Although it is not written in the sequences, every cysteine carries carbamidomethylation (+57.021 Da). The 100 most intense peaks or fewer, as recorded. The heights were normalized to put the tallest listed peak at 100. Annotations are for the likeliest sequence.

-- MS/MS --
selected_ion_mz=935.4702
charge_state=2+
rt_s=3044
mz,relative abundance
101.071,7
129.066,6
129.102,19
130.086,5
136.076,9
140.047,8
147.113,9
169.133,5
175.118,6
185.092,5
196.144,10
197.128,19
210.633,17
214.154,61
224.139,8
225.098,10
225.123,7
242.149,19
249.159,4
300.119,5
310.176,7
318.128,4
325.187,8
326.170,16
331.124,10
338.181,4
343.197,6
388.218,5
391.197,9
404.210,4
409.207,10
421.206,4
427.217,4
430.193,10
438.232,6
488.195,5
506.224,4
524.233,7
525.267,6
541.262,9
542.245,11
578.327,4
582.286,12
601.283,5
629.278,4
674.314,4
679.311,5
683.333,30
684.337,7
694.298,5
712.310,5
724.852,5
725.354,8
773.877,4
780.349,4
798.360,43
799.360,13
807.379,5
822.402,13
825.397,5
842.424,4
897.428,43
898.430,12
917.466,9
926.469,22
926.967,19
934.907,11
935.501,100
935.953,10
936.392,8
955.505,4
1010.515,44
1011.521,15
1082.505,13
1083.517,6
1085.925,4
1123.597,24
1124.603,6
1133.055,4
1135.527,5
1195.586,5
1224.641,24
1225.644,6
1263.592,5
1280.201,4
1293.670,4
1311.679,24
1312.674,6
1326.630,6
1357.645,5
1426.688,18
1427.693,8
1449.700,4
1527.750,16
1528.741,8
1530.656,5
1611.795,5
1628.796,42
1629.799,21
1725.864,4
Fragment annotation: 147.11 y1, 310.18 y2, 438.23 y3, 525.27 y4, 582.29 y5, 683.33 y6, 798.36 y7, 897.43 y8, 1010.52 y9, 1123.60 y10, 1224.64 y11, 1311.68 y12, 1527.75 y14, 1628.80 y15, 242.15 b2, 343.20 b3, 129.10 y1-H2O, 130.09 y1-NH3, 421.21 y3-NH3, 780.35 y7-H2O, 1293.67 y12-H2O, 224.14 b2-H2O, 225.12 b2-NH3, 325.19 b3-H2O, 326.17 b3-NH3, 427.22 b4-NH3, 541.26 b5-H2O, 542.25 b5-NH3, 629.28 b6-NH3, 842.42 b8-H2O, 955.51 b9-H2O, 101.07 a1, 214.15 a2, 926.47 precursor-H2O++, 300.12 int TTD-H2O, 318.13 int TTD, 136.08 immonium Y, 684.34 y6 isotope, 799.36 y7 isotope, 898.43 y8 isotope, 926.97 precursor-H2O++ isotope, 1011.52 y9 isotope, 1124.60 y10 isotope, 1225.64 y11 isotope, 1312.67 y12 isotope, 1528.74 y14 isotope, 1629.80 y15 isotope
Leading candidate: QITTDSTLLVDTGSQYK
Certainty: highly likely
Mods: none | Monoisotopic mass: 1868.9367 Da | Matched intensity: 60% | Backbone bonds with an ion: 14 of 16 | Neutral mass: 1868.926 Da | Order not fixed by the main ion series: Q1-I2, T4-D5

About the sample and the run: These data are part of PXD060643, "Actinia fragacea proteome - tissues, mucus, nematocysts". The analysed material came from Actinia fragacea. Sample details: material: nematocysts; extract: SDT buffer protein extract, trypsin digest. The peptides come from proteins digested with trypsin. For these measurements the instrument was Q Exactive HF.